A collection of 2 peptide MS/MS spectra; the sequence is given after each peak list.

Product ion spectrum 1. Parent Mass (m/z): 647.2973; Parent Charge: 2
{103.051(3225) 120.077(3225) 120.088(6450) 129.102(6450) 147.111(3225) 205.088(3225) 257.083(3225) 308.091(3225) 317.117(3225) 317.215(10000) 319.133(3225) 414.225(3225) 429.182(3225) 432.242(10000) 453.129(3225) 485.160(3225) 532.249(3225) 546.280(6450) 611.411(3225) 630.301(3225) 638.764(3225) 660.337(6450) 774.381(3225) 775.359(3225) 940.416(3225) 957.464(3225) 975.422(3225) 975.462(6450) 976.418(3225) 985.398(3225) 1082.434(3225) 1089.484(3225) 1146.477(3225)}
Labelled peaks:
y1+	147.111
y3+	317.215
y4+	432.242
y5+	546.280
y6+	660.337
y7+	774.381
y9+	975.462
y10+	1089.484
y11+	1146.477
b2+	205.088
b3+	319.133
y1-H2O+	129.102
y4-H2O+	414.225
y9-H2O+	957.464
a1+	120.077
precursor-NH3++	638.764
ID: FGNSNNNNN(+0.98)GLK (95%)

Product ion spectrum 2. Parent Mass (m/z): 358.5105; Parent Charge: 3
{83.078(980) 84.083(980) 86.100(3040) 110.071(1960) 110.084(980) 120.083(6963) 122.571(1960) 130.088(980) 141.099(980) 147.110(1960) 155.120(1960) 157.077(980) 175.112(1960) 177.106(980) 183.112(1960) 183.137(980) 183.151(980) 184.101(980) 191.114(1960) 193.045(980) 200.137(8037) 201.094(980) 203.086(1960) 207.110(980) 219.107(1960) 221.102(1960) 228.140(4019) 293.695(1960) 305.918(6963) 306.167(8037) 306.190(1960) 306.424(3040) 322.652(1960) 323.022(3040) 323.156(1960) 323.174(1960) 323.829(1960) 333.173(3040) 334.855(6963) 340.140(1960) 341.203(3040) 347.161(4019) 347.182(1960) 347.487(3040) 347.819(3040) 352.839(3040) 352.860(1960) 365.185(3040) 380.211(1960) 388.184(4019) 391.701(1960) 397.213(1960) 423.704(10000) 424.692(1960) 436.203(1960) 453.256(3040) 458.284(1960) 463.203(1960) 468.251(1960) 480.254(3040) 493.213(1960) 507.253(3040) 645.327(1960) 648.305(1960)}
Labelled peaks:
y1+	147.110
y3+	365.185
y5+	507.253
y6++	322.652
y7++	388.184
y8++	423.704
y9++	480.254
b2+	228.140
y1-NH3+	130.088
y8-CH4SO++	391.701
a2+	200.137
precursor-NH3+++	352.839
internal AMH	340.140
Imm-K-NH3	84.083
Imm-H	110.071
ID: NIAMHAAAM(+15.99)K (99%)

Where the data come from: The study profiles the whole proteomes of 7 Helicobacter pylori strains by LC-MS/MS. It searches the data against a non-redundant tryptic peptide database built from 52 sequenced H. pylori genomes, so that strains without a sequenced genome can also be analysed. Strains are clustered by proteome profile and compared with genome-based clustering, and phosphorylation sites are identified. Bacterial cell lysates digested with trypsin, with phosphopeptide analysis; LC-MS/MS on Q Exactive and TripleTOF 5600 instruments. Conditions of this sample: organism: Helicobacter pylori. Proteins were digested with trypsin.